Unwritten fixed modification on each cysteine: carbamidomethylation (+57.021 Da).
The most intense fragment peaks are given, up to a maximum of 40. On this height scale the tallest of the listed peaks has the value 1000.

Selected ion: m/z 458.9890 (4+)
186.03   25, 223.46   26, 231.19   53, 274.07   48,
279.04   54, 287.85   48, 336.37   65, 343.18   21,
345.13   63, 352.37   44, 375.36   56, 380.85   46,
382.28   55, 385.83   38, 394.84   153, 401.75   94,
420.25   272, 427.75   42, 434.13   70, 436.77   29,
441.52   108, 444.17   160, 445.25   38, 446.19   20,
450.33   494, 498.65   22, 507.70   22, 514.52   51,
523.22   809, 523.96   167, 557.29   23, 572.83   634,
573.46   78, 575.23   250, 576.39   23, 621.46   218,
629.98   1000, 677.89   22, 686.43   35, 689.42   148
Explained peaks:
| m/z | ion |
|---|---|
| 401.75 | y6++ |
| 523.22 | y8++ +EN |
| 572.83 | y9++ +V |
| 629.98 | y10++ +N |
| 420.25 | y10+++ |
| 375.36 | b3 +RFA |
| 575.23 | b5 +SI |
| 689.42 | b6 +N |
| 394.84 | b7++ +V |
| 444.17 | b4-H2O |
| 576.39 | b5 iso1 |
Peptide: RFASINVENVEENRR
Confidence: near certain, 99%
Elemental formula: C76H125N27O26 | Calculated monoisotopic mass: 1831.9289 Da | Error: -1.1 ppm | Intensity explained: 64% | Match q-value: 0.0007 | Observed mass: 1831.927 Da | Stretches of unproven order: R1-A3, S4-I5, E8-N9, V10-R15

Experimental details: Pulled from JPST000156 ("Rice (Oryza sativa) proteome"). Sample from Oryza sativa. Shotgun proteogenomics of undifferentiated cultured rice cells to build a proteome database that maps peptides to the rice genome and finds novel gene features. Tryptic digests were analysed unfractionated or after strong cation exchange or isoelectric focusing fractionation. Conditions of this sample: material: undifferentiated cultured cells; extract: tryptic digest; fraction: SCX flow-through. The peptides result from digestion with trypsin. Mass spectrometer LTQ Orbitrap, fragmentation CID. Fragment m/z values are accurate only to about 0.5.